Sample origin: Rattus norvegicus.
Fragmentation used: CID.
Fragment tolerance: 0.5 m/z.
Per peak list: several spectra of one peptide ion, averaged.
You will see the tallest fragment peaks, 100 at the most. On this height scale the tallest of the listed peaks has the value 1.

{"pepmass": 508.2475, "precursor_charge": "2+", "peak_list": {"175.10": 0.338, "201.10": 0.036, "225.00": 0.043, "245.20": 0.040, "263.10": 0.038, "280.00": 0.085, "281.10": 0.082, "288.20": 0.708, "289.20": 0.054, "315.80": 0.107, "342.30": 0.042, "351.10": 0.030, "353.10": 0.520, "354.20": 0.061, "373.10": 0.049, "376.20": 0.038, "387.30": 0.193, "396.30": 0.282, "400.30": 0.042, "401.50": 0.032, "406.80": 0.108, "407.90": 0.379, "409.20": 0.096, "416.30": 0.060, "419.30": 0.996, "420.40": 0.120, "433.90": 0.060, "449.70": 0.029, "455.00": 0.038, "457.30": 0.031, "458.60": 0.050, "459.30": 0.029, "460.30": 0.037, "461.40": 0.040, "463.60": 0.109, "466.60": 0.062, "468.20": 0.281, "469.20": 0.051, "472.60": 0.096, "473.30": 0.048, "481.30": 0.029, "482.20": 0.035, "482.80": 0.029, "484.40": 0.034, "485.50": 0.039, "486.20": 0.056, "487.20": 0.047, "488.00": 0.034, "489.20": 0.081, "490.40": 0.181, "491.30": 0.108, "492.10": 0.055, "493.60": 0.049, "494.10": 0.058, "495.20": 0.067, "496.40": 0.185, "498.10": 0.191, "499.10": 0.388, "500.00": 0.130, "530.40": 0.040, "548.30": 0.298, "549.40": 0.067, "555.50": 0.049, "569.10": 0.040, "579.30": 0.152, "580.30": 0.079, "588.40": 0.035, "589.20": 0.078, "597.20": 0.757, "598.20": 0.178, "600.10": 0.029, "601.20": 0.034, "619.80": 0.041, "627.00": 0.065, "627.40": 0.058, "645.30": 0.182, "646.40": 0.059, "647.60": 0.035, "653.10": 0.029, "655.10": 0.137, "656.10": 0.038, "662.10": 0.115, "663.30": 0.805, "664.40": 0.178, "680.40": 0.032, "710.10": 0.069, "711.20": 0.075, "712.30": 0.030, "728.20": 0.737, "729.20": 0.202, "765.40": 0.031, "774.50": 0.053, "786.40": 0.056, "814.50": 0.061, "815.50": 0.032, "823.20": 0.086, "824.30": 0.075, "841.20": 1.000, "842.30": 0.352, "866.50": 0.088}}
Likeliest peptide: Q[Gln->pyro-Glu]LQDEMLR
Reliability: 99%
Mods: cyclisation to pyroglutamate on Q1 | Taxon: Rattus norvegicus | Residues whose order the peaks leave open: Q1-L2
Assignments: 419.30 y3+ | 663.30 y5+ | 597.20 b5+ | 728.20 b6+ | 288.20 y2+ | 353.10 b3+ | 499.10 precursor-H2O++ | 175.10 y1+ | 548.30 y4+ | 396.30 y6++ | 468.20 b4+ | 729.20 b6+ M+1 | 645.30 y5-H2O+ | 664.40 y5+ M+1 | 598.20 b5+ M+1 | 579.30 b5-H2O+ | 420.40 y3+ M+1 | 549.40 y4+ M+1 | 354.20 b3+ M+1 | 646.40 y5-H2O+ M+1 | 469.20 b4+ M+1